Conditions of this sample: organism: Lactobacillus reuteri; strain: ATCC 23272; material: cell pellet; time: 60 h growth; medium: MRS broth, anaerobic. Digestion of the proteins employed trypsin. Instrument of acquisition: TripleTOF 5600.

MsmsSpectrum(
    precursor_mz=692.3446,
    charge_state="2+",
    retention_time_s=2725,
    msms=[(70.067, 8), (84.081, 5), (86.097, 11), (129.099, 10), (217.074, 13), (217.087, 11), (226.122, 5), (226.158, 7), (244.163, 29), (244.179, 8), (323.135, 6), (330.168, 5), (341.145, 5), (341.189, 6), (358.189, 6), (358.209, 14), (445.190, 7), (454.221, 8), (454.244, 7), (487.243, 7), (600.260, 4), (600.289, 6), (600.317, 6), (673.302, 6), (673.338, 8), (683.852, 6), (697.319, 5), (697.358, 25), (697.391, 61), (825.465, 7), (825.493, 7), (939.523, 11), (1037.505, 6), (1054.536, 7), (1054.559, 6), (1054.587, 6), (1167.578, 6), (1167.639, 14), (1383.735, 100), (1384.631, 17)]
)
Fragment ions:
y6 697.391
y2 244.163
y10 1167.639
y3 358.209
y8 939.523
b2 217.087
immonium L/I 86.097
y1-H2O 129.099
immonium P 70.067
b4 445.190
y7 825.493
y2-H2O 226.158
y4 487.243
int(ENP-H2O) 323.135
precursor-NH3++ 683.852
y9 1054.559
y3-NH3 341.189
y5 600.317
y9-NH3 1037.505
b3 330.168
immonium K-NH3 84.081
int(ENP) 341.145
Interpretation: TDLDNKPIENPK
Chance of being right: 99%
Mods: none
Error: -21.3 ppm
Bonds covered: 9 of 11
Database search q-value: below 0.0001
Protein's organism: Limosilactobacillus reuteri
Neutral mass: 1382.675 Da
Order taken from the database: T1-D2, P11-K12